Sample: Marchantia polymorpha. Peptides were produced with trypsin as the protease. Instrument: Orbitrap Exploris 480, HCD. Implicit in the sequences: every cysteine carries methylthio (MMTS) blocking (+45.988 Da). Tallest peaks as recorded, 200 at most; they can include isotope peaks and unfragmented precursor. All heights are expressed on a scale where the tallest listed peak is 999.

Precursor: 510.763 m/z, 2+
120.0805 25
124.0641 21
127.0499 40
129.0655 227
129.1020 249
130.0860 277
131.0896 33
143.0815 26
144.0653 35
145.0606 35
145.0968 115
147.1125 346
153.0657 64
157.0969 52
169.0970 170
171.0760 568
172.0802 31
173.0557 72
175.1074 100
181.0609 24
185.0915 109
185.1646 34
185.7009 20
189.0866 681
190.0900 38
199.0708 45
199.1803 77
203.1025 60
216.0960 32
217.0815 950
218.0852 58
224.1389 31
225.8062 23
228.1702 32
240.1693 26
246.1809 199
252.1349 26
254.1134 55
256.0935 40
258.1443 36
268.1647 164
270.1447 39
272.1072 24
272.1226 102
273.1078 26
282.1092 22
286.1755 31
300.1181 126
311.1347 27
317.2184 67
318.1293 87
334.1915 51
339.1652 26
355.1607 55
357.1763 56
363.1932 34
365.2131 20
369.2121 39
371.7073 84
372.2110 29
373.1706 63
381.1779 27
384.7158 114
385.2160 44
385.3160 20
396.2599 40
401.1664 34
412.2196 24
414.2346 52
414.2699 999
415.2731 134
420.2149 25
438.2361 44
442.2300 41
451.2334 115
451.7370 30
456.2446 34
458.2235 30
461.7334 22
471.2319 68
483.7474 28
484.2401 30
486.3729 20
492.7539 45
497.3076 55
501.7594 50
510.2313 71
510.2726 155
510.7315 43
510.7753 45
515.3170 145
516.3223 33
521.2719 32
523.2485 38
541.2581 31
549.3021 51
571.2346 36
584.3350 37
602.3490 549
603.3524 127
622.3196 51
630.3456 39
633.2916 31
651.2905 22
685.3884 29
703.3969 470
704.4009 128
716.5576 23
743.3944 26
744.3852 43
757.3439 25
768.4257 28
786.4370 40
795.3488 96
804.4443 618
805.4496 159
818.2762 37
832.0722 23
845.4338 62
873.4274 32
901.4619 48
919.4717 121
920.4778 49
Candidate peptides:
- TDTTSTPAVK - 99%
Mods: none
Elemental formula: C42H73N11O18
Explained intensity: 66%
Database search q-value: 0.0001
Order not fixed by the main ion series: none
Labelled peaks: 414.2699 [y4], 217.0815 [b2], 189.0866 [a2], 804.4443 [y8], 602.3490 [y6], 703.3969 [y7], 147.1125 [y1], 130.0860 [y1-NH3], 129.1020 [y1-H2O], 246.1809 [y2], 169.0970 [internal PA], 268.1647 [internal PAV], 805.4496 [y8 iso1], 515.3170 [y5], 415.2731 [y4 iso1], 704.4009 [y7 iso1], 603.3524 [y6 iso1], 300.1181 [b3-H2O], 919.4717 [y9], 451.2334 [y9-H2O++], 185.0915 [internal TT-H2O], 175.1074 [internal TT-CO], 318.1293 [b3], 317.2184 [y3], 203.1025 [internal TT], 218.0852 [b2 iso1], 357.1763 [internal STPA], 497.3076 [y5-H2O], 501.7594 [p-H2O++], 920.4778 [y9 iso1], 901.4619 [y9-H2O], 199.0708 [b2-H2O], 396.2599 [y4-H2O], 786.4370 [y8-H2O], 369.2121 [internal TPAV], 270.1447 [internal TPA], 190.0900 [a2 iso1], 584.3350 [y6-H2O], 401.1664 [b4-H2O], 516.3223 [y5 iso1], 131.0896 [y1-NH3 iso1], 228.1702 [y2-H2O], 451.7370 [y9-H2O++ iso1], 685.3884 [y7-H2O], 252.1349 [internal TPA-H2O]